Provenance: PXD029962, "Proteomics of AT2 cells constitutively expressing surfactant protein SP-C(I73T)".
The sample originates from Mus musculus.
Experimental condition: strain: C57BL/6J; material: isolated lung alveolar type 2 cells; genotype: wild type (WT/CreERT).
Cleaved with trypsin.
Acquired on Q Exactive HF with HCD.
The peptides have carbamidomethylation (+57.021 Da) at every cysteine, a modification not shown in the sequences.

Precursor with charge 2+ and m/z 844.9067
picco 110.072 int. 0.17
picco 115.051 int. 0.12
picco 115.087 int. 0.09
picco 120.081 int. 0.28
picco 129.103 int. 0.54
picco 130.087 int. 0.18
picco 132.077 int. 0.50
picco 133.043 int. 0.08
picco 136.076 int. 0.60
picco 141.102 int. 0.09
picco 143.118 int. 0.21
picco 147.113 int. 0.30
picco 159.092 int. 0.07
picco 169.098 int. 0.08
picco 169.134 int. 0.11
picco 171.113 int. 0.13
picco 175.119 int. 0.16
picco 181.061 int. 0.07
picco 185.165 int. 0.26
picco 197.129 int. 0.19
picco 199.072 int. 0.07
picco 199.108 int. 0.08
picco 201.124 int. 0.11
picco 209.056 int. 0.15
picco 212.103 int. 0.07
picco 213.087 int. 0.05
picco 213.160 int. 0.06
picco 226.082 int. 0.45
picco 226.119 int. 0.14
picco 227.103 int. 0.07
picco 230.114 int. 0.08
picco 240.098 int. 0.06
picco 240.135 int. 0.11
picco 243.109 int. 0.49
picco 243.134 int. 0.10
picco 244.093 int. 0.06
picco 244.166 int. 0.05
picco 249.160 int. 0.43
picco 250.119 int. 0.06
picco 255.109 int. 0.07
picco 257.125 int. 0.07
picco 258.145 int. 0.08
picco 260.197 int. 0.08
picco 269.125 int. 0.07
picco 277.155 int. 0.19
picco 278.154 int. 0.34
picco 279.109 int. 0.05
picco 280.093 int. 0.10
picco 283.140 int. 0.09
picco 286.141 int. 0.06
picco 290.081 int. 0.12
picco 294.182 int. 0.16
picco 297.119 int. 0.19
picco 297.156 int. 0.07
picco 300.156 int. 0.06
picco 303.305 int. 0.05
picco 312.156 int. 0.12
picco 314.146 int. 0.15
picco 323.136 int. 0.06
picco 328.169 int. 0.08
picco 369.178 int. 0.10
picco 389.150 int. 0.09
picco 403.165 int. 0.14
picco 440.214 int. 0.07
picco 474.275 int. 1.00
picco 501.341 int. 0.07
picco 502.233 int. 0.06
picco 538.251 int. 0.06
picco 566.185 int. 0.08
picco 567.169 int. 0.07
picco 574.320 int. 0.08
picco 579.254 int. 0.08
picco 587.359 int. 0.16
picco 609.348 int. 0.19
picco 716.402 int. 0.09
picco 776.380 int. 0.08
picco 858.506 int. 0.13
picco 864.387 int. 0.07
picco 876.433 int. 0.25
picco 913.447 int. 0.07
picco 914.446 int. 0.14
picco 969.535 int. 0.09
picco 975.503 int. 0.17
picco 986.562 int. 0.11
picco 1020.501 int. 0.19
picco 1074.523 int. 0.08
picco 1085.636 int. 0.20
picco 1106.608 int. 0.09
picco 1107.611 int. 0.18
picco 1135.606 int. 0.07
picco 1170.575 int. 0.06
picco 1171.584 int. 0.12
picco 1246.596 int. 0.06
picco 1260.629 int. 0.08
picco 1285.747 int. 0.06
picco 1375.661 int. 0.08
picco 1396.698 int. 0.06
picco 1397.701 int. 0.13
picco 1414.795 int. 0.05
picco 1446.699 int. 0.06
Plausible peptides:
- NQADGDIVCELPVMK, probability 99%
PTMs: only the fixed ones; Monoisotopic mass: 1687.7909 Da; Share of listed intensity explained: 36%; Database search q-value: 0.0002; Source protein: Oxygen-regulated protein 1 (Rp1, A0A140LHJ6); Taxon: Mus musculus; Measured neutral mass: 1687.799 Da; Residues the ladder does not order: N1-Q2, G5-I7, P12-V13
Peaks accounted for:
* 129.10 = y1-H2O
* 130.09 = y1-NH3
* 133.04 = C(cam) immonium
* 147.11 = y1
* 226.08 = b2-NH3
* 243.11 = b2
* 244.09 = internal-ADG
* 278.15 = y2
* 286.14 = internal-GDI
* 297.12 = b3-NH3
* 314.15 = b3
* 328.17 = internal-PVM
* 389.15 = internal-VCE
* 403.17 = internal-CEL
* 474.28 = y4
* 502.23 = internal-IVCE
* 587.36 = y5
* 716.40 = y6
* 876.43 = y7
* 975.50 = y8
* 1260.63 = y11
* 1375.66 = y12
* 1446.70 = y13